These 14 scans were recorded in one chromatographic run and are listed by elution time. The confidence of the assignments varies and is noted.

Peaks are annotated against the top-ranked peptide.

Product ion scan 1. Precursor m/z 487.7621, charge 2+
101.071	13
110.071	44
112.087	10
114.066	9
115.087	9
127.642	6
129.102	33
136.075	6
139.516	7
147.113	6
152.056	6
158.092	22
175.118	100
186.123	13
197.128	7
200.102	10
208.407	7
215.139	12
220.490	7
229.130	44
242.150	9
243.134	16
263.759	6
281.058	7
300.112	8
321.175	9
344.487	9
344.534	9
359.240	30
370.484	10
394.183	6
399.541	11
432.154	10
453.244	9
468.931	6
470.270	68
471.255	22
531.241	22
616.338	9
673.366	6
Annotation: no ion series assigned
Interpretation: unassigned
Precursor neutral mass: 973.510 Da

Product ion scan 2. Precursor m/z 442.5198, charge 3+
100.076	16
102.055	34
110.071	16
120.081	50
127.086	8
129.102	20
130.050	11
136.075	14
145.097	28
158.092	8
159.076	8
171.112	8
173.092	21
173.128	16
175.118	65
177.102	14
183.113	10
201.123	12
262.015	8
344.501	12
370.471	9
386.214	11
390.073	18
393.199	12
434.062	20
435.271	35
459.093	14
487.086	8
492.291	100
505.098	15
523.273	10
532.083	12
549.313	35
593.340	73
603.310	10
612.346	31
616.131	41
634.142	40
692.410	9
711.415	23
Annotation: 175.118 is y1 +R, 435.271 is y3 +FI, 492.291 is y4 +G, 593.340 is y5 +T, 692.410 is y6 +V, 434.062 is b3 +E[Cation:Fe]HN, 505.098 is b4 +A, 634.142 is b5 +E, 158.092 is y1-NH3, 487.086 is b4-H2O, 616.131 is b5-H2O, 159.076 is int(TG), 173.128 is int(VT-CO), 183.113 is int(VT-H2O), 201.123 is int(VT), 102.055 is imm. E, 110.071 is imm. H, 120.081 is imm. F
Interpretation: EHNAEVTGFIR plus an iron(III) ion in place of three protons (+52.911 Da), site not determined, probability 90%
Precursor neutral mass: 1324.538 Da

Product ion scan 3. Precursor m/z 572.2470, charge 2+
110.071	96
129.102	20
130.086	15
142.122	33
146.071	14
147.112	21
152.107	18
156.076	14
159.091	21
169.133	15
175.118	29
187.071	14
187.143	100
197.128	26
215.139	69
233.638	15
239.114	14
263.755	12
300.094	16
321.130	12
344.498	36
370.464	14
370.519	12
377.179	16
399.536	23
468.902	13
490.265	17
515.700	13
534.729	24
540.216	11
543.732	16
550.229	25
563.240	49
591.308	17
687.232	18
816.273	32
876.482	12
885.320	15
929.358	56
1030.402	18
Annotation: 687.232 is y7, 816.273 is y8 +E, 929.358 is y9 +I, 1030.402 is y10 +T, 215.139 is b2 +LT, 197.128 is b2-H2O, 187.143 is a2, 563.240 is parent-H2O++
Interpretation: LTIESATQGEG + a calcium ion in place of two protons (+37.947 Da) (site open), probability 40%
Precursor neutral mass: 1142.479 Da

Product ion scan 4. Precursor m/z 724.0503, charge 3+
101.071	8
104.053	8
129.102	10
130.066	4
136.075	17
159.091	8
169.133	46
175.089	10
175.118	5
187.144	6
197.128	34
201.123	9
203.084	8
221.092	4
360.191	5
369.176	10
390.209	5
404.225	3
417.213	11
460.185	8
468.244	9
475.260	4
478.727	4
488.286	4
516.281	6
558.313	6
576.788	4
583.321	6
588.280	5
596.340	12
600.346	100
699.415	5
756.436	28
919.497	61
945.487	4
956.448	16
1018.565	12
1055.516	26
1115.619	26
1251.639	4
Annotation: 175.118 is y1 +R, 390.209 is y3 +NT, 600.346 is y5 +PI, 699.415 is y6 +V, 756.436 is y7 +G, 919.497 is y8 +Y, 1018.565 is y9 +V, 1115.619 is y10 +P, 558.313 is y10++, 203.084 is b2 +MA, 460.185 is b4 +QE, 588.280 is b5 +K, 956.448 is b9, 478.727 is b9++, 1055.516 is b10 +V, 576.788 is b11++ +P, 1251.639 is b12 +V, 583.321 is y5-NH3, 175.089 is a2, 169.133 is int(VP-CO), 197.128 is int(VP), 221.092 is int(YG), 360.191 is int(PVY), 369.176 is int(PGVD), 417.213 is int(PVYG), 468.244 is int(PGVDV), 516.281 is int(PVYGV), 101.071 is imm. Q, 104.053 is imm. M, 136.075 is imm. Y
Interpretation: MAQEKPGVDVPVYGVPINTR, probability 75%
Precursor neutral mass: 2169.129 Da

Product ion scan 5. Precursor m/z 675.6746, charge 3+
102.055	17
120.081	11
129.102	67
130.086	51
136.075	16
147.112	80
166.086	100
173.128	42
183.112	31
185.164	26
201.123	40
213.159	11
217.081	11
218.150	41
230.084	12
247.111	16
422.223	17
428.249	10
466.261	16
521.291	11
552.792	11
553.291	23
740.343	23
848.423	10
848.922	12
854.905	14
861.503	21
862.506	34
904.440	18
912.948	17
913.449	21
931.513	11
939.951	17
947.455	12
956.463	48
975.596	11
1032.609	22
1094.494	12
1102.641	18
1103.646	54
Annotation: 147.112 is y1 +K, 218.150 is y2 +A, 931.513 is y8, 466.261 is y8++, 848.423 is y15++, 912.948 is y16++ +E, 956.463 is y17++ +S, 201.123 is b2 +IS, 1094.494 is b10, 854.905 is b15++, 904.440 is b16++ +V, 939.951 is b17++ +A, 129.102 is y1-H2O, 130.086 is y1-NH3, 428.249 is y4-H2O, 947.455 is y17-H2O++, 183.112 is b2-H2O, 173.128 is a2, 217.081 is int(SE), 102.055 is imm. E, 848.922 is y15++ isotope, 913.449 is y16++ isotope
Interpretation: ISELSEGQIDTLRDEVAK plus a sodium ion in place of a proton (+21.982 Da), site not determined, probability 40%
Precursor neutral mass: 2024.002 Da

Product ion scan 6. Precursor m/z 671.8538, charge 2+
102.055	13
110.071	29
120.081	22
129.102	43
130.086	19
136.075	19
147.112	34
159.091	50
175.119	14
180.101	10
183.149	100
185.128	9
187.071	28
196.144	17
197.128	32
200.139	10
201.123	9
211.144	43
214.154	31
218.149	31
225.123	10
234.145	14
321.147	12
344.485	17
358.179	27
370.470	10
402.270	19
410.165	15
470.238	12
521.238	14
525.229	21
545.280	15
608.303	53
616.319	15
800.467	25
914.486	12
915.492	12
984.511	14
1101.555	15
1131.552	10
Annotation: 147.112 is y1 +K, 218.149 is y2 +A, 402.270 is y4 +AI, 800.467 is y7 +PW[Oxidation]V, 915.492 is y8 +D, 1101.555 is y10 +GE, 129.102 is y1-H2O, 130.086 is y1-NH3, 200.139 is y2-H2O, 201.123 is y2-NH3, 225.123 is b2-NH3, 525.229 is b5-H2O, 214.154 is a2, 470.238 is int(PW[Oxidation]VA), 102.055 is imm. E, 159.091 is imm. W
Interpretation: QLGEDPW[Oxidation]VAIAK, probability 65% / QLGEDP[Oxidation]WVAIAK, probability 10%
These differ only in where the modification sits.
Precursor neutral mass: 1341.693 Da

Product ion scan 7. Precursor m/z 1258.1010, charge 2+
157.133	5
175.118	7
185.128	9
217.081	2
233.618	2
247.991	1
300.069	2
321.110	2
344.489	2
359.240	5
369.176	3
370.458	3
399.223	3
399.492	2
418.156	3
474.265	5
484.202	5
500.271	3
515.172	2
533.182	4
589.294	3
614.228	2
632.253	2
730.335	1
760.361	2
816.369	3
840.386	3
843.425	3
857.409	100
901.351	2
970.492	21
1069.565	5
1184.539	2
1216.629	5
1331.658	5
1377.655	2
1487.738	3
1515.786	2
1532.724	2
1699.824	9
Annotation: 175.118 is y1 +R, 359.240 is y3 +AI, 474.265 is y4 +D, 589.294 is y5 +D, 760.361 is y7 +GN, 857.409 is y8 +P, 970.492 is y9 +I, 1069.565 is y10 +V, 1216.629 is y11 +F, 1331.658 is y12 +D, 1487.738 is y14 +GV, 1699.824 is y16 +PD, 185.128 is b2 +AI, 399.223 is b4 +VD, 500.271 is b5 +T, 816.369 is b8 +NSD, 1184.539 is b12, 840.386 is y8-NH3, 157.133 is a2, 217.081 is int(DT), 369.176 is int(PDGV), 418.156 is int(DTNS), 484.202 is int(PDGVD)
Interpretation: AIVDTNSDPDGVDFVIPGNDDAIR, probability 99%
Mods: none
Explained intensity: 85%
Precursor neutral mass: 2514.187 Da
Cleavage: one end was not made by the enzyme

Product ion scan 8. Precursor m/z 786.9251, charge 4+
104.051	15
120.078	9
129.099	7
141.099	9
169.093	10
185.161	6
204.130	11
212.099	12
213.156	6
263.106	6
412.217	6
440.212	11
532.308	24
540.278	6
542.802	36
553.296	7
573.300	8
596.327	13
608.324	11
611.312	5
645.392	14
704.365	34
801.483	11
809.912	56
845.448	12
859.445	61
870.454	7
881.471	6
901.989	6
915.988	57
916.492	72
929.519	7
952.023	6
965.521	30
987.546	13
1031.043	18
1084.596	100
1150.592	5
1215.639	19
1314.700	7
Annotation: 532.308 is y5, 645.392 is y6 +I, 801.483 is y8 +GV, 987.546 is y10 +AD, 1084.596 is y11 +P, 542.802 is y11++, 1215.639 is y12 +M, 608.324 is y12++, 1314.700 is y13 +V, 611.312 is b5, 596.327 is b10++, 704.365 is b12++ +TD, 809.912 is b14++ +PN, 540.278 is b14+++, 859.445 is b15++ +V, 573.300 is b15+++, 915.988 is b16++ +L, 965.521 is b17++ +V, 1031.043 is b18++ +M, 440.212 is int(PADGV), 553.296 is int(PADGVI), 104.051 is imm. M, 916.492 is b16++ isotope
Interpretation: PLRDEVRPIDTDPNVLVMPADGVISQLGK, probability 90%
Mods: none
Explained intensity: 83%
Precursor neutral mass: 3143.671 Da

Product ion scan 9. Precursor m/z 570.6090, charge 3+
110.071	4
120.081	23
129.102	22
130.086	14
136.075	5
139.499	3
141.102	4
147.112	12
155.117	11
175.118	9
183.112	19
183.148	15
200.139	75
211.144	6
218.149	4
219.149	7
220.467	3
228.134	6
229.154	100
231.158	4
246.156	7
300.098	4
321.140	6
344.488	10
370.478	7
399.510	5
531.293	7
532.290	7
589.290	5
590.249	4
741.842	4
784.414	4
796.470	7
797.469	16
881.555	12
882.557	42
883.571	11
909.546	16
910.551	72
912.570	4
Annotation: 147.112 is y1 +K, 218.149 is y2 +A, 741.842 is y13++, 228.134 is b2 +NL, 129.102 is y1-H2O, 130.086 is y1-NH3, 200.139 is a2
Interpretation: NLPIETNIMDLEAAK plus a calcium ion in place of two protons (+37.947 Da), site not determined, probability 40%
Precursor neutral mass: 1708.805 Da

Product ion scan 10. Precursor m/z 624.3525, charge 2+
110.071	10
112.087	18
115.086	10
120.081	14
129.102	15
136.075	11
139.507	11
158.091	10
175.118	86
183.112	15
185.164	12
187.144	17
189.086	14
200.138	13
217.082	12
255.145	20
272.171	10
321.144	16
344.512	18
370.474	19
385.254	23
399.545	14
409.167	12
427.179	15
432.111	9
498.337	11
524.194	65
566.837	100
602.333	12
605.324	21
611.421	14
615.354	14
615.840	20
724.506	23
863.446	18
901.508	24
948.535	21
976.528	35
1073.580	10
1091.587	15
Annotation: 175.118 is y1 +R, 272.171 is y2 +P, 385.254 is y3 +L, 498.337 is y4 +I, 611.421 is y5 +I, 724.506 is y6 +I, 566.837 is y10++, 217.082 is b2 +DT, 524.194 is b5 +IGD[Cation:Na], 863.446 is b8 +III, 976.528 is b9 +L, 1073.580 is b10 +P, 158.091 is y1-NH3, 255.145 is y2-NH3, 901.508 is y8-NH3, 189.086 is a2, 948.535 is a9, 615.840 is parent-NH3++, 409.167 is int(TIGD[Cation:Na]), 112.087 is imm. R-NH3
Interpretation: DTIGDIIILPR with a sodium ion in place of a proton (+21.982 Da) (unlocalised), probability 90%
Precursor neutral mass: 1246.690 Da

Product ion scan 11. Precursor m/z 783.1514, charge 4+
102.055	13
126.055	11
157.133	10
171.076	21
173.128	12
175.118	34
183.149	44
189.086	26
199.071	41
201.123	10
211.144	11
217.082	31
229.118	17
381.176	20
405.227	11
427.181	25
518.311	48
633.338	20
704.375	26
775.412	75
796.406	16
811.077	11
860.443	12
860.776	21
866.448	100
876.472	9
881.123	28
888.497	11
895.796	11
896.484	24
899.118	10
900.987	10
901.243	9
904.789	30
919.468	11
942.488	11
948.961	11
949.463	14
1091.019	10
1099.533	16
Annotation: 175.118 is y1 +R, 405.227 is y3 +MV, 518.311 is y4 +L, 633.338 is y5 +D, 704.375 is y6 +A, 775.412 is y7 +A, 888.497 is y8 +I, 217.082 is b2 +ES, 199.071 is b2-H2O, 948.961 is b17-H2O++, 949.463 is b17-NH3++, 102.055 is a1, 189.086 is a2, 173.128 is int(SI-CO), 183.149 is int(PI-CO), 201.123 is int(SI), 211.144 is int(PI), 229.118 is int(DL)
Interpretation: ESIDPIEAVRPAWLTPTVNNIAADLMVR + a potassium ion in place of a proton (+37.956 Da) (site open), probability 40%
Precursor neutral mass: 3128.576 Da

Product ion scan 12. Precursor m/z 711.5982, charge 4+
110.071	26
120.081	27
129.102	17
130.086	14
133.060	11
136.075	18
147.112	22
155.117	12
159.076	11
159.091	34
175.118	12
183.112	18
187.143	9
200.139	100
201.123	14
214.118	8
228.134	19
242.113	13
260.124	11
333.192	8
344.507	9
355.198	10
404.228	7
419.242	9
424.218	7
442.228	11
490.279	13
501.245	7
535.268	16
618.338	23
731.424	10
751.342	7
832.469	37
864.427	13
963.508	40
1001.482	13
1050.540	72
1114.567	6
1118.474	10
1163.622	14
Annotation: 147.112 is y1 +K, 333.192 is y2 +W, 404.228 is y3 +A, 535.268 is y4 +M, 751.342 is y6 +TD, 864.427 is y7 +I, 1001.482 is y8 +H, 501.245 is y8++, 1114.567 is y9 +L, 228.134 is b2 +NL, 1118.474 is b10, 129.102 is y1-H2O, 130.086 is y1-NH3, 200.139 is a2, 214.118 is int(GGV), 110.071 is imm. H, 120.081 is imm. F, 136.075 is imm. Y, 159.091 is imm. W
Interpretation: NLTDYGAFVDLGGVDGLLHITDMAWK, carrying a sodium ion in place of a proton (+21.982 Da) at an undetermined site, probability 40%
Precursor neutral mass: 2842.364 Da

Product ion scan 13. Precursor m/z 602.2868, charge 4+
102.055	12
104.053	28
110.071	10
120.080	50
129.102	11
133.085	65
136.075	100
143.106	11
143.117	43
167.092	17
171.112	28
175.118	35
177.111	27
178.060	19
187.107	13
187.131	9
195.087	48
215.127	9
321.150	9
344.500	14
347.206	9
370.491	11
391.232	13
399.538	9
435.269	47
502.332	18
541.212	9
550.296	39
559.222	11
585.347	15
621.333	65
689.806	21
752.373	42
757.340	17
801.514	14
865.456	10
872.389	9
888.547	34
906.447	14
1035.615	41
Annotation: 175.118 is y1 +R, 435.269 is y3 +LF, 550.296 is y4 +D, 621.333 is y5 +A, 752.373 is y6 +M, 865.456 is y7 +L, 195.087 is b2 +GH, 559.222 is b5 +NYS, 689.806 is b13++, 541.212 is b5-H2O, 167.092 is a2, 104.053 is imm. M, 110.071 is imm. H, 120.080 is imm. F, 136.075 is imm. Y
Interpretation: GHNYSLEALLAGNYLMADLFR, carrying a calcium ion in place of two protons (+37.947 Da) at an undetermined site, probability 40%
Precursor neutral mass: 2405.118 Da

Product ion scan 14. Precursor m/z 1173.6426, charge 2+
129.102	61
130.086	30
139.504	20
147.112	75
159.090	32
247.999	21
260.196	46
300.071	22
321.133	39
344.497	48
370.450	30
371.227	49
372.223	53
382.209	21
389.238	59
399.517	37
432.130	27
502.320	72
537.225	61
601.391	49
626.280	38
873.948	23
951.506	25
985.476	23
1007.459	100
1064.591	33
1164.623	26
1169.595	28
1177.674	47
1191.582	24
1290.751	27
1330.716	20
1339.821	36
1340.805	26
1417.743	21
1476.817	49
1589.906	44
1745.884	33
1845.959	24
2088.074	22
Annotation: no ion series assigned
Interpretation: no reliable match
Precursor neutral mass: 2345.271 Da

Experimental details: Digestion enzyme: trypsin. Analysis was carried out on Q Exactive.